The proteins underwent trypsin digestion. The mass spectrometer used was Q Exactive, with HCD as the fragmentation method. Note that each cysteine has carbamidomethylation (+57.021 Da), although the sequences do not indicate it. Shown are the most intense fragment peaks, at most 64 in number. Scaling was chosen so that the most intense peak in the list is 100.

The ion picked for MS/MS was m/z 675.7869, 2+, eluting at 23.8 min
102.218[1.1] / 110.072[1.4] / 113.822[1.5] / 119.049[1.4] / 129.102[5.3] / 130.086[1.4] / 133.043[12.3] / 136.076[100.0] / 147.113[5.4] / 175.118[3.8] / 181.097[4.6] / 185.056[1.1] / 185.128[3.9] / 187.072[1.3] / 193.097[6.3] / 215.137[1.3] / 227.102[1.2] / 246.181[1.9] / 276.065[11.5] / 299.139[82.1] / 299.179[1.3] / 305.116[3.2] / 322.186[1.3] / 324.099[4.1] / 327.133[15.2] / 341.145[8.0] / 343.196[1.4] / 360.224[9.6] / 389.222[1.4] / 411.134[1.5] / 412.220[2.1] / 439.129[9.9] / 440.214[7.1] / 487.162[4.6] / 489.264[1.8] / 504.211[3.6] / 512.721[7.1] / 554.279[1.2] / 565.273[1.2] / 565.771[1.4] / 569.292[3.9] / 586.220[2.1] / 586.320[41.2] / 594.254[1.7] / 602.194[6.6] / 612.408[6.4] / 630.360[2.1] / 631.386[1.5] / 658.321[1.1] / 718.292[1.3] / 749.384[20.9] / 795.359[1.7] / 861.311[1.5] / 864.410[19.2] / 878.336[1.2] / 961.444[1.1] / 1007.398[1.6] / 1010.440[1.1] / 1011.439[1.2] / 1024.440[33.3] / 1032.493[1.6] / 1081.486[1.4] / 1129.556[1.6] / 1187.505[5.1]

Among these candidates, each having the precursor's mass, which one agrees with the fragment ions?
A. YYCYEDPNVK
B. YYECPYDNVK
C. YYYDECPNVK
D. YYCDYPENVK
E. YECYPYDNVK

The answer is D. b and y ions with a match: 10 for A, 8 for B, 8 for C, 14 for D and 5 for E.

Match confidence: very strong
Matched peaks:
129.102 y1-H2O
130.086 y1-NH3
133.043 immonium C(cam)
136.076 immonium Y
147.113 y1
227.102 int PE
246.181 y2
276.065 int CD
299.139 a2
324.099 int YC
327.133 b2
341.145 int PEN
343.196 y3-NH3
360.224 y3
439.129 int YCD
440.214 int PENV
487.162 b3
489.264 y4
504.211 y8-NH3²⁺
512.721 y8²⁺
569.292 y5-NH3
586.320 y5
594.254 y9²⁺
602.194 b4
749.384 y6
864.410 y7
1024.440 y8
1187.505 y9